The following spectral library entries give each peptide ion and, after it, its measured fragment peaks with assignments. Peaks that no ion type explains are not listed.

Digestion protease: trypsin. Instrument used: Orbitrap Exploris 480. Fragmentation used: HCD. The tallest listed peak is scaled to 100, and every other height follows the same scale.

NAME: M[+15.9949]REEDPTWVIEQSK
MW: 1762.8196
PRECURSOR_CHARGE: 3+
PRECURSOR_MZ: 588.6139
#M/Z	Height	annotation
129.101	91	y1-H2O
130.085	15	y1-NH3
147.112	31	y1
159.091	100	immonium W
173.091	14	y3-NH3^2
234.147	11	y2
491.242	20	y4
604.327	41	y5
613.250	19	b5-CH4SO
677.249	46	b5
703.394	33	y6
857.333	18	b7-H2O
875.344	21	b7
889.475	16	y7
//
Confidence in the match: 0.99

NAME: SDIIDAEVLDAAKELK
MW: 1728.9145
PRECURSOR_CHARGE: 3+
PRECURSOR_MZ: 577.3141
#M/Z	Height	annotation
129.101	95	y1-H2O
130.085	30	y1-NH3
147.111	57	y1
175.069	43	a2
203.064	65	b2
260.195	27	y2
316.150	38	b3
651.343	39	y12^2
659.409	26	y6
707.884	33	y13^2
774.425	60	y7
887.511	100	y8
986.582	42	y9
1301.684	21	y12
//
Confidence in the match: 0.99